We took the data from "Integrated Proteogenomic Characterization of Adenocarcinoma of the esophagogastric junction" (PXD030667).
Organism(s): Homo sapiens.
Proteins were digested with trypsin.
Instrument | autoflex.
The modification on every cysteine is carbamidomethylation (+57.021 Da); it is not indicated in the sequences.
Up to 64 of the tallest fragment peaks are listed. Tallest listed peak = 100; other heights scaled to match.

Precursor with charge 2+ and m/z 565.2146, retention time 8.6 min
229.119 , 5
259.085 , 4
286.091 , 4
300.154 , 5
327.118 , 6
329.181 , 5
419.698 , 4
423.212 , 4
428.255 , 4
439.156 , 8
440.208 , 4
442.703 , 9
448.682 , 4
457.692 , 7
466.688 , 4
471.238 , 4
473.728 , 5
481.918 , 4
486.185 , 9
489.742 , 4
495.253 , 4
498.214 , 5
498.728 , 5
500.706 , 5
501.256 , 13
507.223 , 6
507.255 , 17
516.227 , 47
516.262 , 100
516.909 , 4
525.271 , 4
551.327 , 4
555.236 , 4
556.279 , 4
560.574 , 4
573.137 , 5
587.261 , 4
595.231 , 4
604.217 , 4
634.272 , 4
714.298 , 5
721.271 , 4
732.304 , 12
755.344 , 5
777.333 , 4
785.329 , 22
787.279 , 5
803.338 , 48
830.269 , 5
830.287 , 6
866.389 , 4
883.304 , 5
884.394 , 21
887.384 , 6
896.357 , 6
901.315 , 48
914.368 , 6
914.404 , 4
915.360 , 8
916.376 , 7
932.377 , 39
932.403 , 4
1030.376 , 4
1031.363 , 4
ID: VEAKEES[Phospho]EE
Assignment confidence: very high
PTMs: phosphorylation on S7 | Chemical formula: C42H69N10O24P | Calculated mass: 1128.4224 Da | Bond coverage: 5 of 8 | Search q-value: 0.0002 | Residues whose order the peaks leave open: E6-E9
Labelled peaks: 229.12 is b2 | 300.15 is b3 | 329.18 is int(EAK) | 428.26 is b4 | 442.70 is b8-H3PO4^2+ | 466.69 is y8-H3PO4^2+ | 516.23 is precursor-H3PO4^2+ | 573.14 is y4 | 604.22 is y5-H3PO4 | 732.30 is y6-H3PO4 | 755.34 is b7-H3PO4 | 803.34 is y7-H3PO4 | 830.29 is y6 | 883.30 is y7-H2O | 884.39 is b8-H3PO4 | 901.32 is y7 | 932.38 is y8-H3PO4 | 1030.38 is y8